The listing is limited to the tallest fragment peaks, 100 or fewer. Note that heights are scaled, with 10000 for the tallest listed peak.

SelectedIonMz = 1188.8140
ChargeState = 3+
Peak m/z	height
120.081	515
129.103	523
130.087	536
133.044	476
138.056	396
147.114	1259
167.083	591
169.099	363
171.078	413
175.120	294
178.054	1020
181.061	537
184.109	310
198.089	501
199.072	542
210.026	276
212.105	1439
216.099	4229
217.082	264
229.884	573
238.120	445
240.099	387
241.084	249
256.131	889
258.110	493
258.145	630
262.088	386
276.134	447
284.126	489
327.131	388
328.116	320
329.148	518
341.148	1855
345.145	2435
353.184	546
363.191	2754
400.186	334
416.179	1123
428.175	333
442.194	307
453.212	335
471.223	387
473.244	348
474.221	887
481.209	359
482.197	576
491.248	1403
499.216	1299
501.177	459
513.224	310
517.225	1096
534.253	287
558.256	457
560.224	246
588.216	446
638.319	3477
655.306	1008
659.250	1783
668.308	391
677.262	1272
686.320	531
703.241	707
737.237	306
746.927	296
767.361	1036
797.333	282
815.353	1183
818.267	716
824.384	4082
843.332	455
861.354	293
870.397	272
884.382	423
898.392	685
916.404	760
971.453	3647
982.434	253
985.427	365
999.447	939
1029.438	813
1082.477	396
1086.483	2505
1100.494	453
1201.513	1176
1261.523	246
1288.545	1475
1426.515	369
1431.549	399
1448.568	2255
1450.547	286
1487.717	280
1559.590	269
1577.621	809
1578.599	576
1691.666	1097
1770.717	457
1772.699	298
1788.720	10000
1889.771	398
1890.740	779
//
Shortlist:
1. SQEATC(cam)PSPASSGASQETPNEC(cam)SDDFGEFQSEK | very strong
Calculated monoisotopic mass: 3563.4213 Da; Error: -0.3 ppm; Matched intensity: 78%; Bond coverage: 22 of 32; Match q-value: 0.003; Precursor neutral mass: 3563.420 Da
Peak assignments:
mz,ion
147.114,y1
363.191,y3
491.248,y4
638.319,y5
767.361,y6
824.384,y7
971.453,y8
1086.483,y9
1201.513,y10
1288.545,y11
1448.568,y12
1577.621,y13
1691.666,y14
1788.720,y15
1889.771,y16
216.099,b2
345.145,b3
416.179,b4
517.225,b5
677.262,b6
861.354,b8
1029.438,b10
129.103,y1-H2O
130.087,y1-NH3
258.145,y2-H2O
473.244,y4-H2O
474.221,y4-NH3
1431.549,y12-NH3
1559.590,y13-H2O
1770.717,y15-H2O
198.089,b2-H2O
199.072,b2-NH3
327.131,b3-H2O
328.116,b3-NH3
499.216,b5-H2O
659.250,b6-H2O
843.332,b8-H2O
169.099,internal PA
184.109,internal PN-CO
212.105,internal PN
217.082,internal SE
238.120,internal SPA-H2O
240.099,internal QE-H2O
256.131,internal SPA
258.110,internal QE
262.088,internal TC(cam)
329.148,internal QEA
341.148,internal PNE
353.184,internal PSPA
400.186,internal PASSG
442.194,internal ETPN
471.223,internal PASSGA
481.209,internal FGEF
501.177,internal PNEC(cam)
588.216,internal PNEC(cam)S
703.241,internal PNEC(cam)SD
120.081,imm. F
133.044,imm. C(cam)

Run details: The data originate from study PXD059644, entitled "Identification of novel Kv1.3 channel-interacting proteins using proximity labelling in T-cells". The sample material stems from Homo sapiens. Recorded for this sample: strain: Jurkat clone E6-1; material: cells; medium: RPMI-1640 with 10% FBS. Proteins were digested with trypsin. Instrument used: Q Exactive. Charge deconvolution was applied to those fragments whose charge was readable.